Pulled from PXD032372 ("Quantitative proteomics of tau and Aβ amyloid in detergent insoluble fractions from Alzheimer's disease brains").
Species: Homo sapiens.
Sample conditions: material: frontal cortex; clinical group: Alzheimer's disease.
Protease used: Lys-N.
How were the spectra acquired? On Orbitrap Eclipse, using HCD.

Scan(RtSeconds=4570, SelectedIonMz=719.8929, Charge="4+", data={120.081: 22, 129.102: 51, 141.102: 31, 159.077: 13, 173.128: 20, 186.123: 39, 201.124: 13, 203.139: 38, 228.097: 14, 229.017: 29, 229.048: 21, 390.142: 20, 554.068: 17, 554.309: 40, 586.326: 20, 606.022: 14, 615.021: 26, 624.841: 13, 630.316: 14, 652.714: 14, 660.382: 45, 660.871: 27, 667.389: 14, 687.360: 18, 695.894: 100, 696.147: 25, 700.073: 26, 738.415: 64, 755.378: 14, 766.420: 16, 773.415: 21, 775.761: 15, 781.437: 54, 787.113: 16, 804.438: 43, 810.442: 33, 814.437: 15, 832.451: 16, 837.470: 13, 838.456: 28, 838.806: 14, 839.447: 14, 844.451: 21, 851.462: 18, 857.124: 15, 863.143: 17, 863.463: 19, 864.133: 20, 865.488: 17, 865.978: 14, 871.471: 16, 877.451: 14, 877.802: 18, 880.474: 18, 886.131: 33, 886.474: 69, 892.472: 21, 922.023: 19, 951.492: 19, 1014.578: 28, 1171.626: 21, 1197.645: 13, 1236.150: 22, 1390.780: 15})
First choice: [Carbamidomethyl]-KELSDIAHRIVAPGKGILAADESTGSIA
ID confidence: 0.35
Also possible: K[Carbamidomethyl]ELSDIAHRIVAPGKGILAADESTGSIA, probability 0.15; KELSD[Carbamidomethyl]IAHRIVAPGKGILAADESTGSIA, probability 0.15; KE[Carbamidomethyl]LSDIAHRIVAPGKGILAADESTGSIA, probability 0.15; another sequence or form, probability 0.20
The peaks do not settle the modification site.
Protein match: Fructose-bisphosphate aldolase A (ALDOA, P04075)
Location: 14-41
Taxon: Homo sapiens
Annotation (top candidate):
203.14 y2 +IA
186.12 b1 +[Carbamidomethyl]-K
630.32 b5
814.44 b7 +IA
951.49 b8 +H
554.31 b9²⁺ +R
660.38 b11²⁺ +IV
1390.78 b12 +A
695.89 b12²⁺
865.49 b16²⁺
922.02 b17²⁺ +I
615.02 b17³⁺
652.71 b18³⁺ +L
700.07 b20³⁺ +AA
738.42 b21³⁺ +D
1171.63 b22²⁺ +E
781.44 b22³⁺
810.44 b23³⁺ +S
863.14 b25³⁺ +TG